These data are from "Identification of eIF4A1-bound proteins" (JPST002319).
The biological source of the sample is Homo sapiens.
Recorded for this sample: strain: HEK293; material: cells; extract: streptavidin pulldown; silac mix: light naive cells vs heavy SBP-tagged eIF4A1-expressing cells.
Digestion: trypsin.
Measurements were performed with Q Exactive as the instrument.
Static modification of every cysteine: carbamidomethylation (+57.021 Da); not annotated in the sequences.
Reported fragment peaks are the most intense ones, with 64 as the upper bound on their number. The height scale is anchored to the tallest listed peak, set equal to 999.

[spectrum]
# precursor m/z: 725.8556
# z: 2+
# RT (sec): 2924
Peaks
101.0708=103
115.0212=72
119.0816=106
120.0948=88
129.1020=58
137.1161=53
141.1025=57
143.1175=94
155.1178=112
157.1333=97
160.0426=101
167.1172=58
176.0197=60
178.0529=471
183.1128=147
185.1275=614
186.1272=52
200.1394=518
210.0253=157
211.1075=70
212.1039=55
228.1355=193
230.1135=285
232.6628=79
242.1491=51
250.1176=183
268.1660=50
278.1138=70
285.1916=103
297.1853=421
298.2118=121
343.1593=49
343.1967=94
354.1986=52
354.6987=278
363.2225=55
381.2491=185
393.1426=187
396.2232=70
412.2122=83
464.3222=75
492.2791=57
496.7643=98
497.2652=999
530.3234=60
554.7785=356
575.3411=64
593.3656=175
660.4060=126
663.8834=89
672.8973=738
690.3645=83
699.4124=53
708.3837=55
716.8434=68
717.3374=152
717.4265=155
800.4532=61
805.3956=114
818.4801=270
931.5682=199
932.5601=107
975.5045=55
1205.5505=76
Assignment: NLDDGIDDER[Label:13C(6)15N(4)]LR[Label:13C(6)15N(4)] - near certain, 99%
Mods: a heavy SILAC label on R10 and a heavy SILAC label on R12; Formula: C45[13C]12H95N11[15N]8O24; Monoisotopic mass: 1449.6963 Da; Mass error: +0.3 ppm; Explained intensity: 36%; Cleavages seen: 9 of 11; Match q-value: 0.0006
Fragment assignments: 167.1172 is y1-H2O+, 185.1275 is y1+, 200.1394 is a2+, 211.1075 is b2-NH3+, 228.1355 is b2+, 298.2118 is y2+, 343.1593 is b3+, 412.2122 is y6++, 464.3222 is y3+, 497.2652 is y8++, 554.7785 is y9++, 593.3656 is y4+, 708.3837 is y5+, 716.8434 is parent-H2O++, 717.3374 is parent-NH3++, 975.5045 is y8-H2O+